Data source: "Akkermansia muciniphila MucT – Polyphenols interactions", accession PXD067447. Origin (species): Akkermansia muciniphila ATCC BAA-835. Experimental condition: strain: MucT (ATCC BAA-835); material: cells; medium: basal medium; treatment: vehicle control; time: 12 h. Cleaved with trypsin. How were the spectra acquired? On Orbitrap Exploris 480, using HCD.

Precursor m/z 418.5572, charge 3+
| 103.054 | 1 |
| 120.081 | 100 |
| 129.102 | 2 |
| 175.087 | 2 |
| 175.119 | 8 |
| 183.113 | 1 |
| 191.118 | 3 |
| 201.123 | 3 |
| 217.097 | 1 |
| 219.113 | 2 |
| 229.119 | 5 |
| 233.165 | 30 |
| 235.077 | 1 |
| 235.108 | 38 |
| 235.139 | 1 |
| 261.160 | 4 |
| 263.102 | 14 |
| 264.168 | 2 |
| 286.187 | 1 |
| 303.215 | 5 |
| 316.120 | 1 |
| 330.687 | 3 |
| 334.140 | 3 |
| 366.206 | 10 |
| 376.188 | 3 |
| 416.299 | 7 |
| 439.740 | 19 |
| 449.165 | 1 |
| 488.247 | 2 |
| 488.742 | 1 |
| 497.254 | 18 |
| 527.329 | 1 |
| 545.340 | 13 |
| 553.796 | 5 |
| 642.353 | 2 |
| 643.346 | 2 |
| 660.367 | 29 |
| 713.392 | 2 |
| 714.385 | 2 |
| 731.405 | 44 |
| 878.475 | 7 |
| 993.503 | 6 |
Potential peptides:
* FLDFADEIKR (confidence 99%)
Modified residues: none; Elemental formula: C58H88N14O17; Calculated monoisotopic mass: 1252.6452 Da; Precursor error: +3.6 ppm; Intensity explained: 97%; Backbone bonds with an ion: 9 of 9; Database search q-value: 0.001; Source protein: succinate dehydrogenase (Amuc_0985, B2UQS9); Species: Akkermansia muciniphila; Precursor neutral mass: 1252.650 Da; Cleavage: one end was not made by the enzyme
Annotated peaks:
  120.08 imm(F)
  731.41 y(6)+
  235.11 internal DF-CO
  233.17 a(2)+
  660.37 y(5)+
  439.74 y(7)++
  497.25 y(8)++
  263.10 internal DF
  545.34 y(4)+
  366.21 y(6)++
  175.12 y(1)+
  878.48 y(7)+
  416.30 y(3)+
  993.50 y(8)+
  553.80 y(9)++
  303.22 y(2)+
  229.12 internal LD
  261.16 b(2)+
  376.19 b(3)+
  330.69 y(5)++
  334.14 internal DFA
  201.12 internal LD-CO
  191.12 internal FA-CO
  643.35 y(5)-NH3+
  219.11 internal FA
  642.35 y(5)-H2O+
  714.39 y(6)-NH3+
  488.25 y(8)-H2O++
  264.17 y(4)-H2O++
  713.39 y(6)-H2O+
  449.17 internal DFAD
  488.74 y(8)-NH3++
  527.33 y(4)-H2O+
  286.19 y(2)-NH3+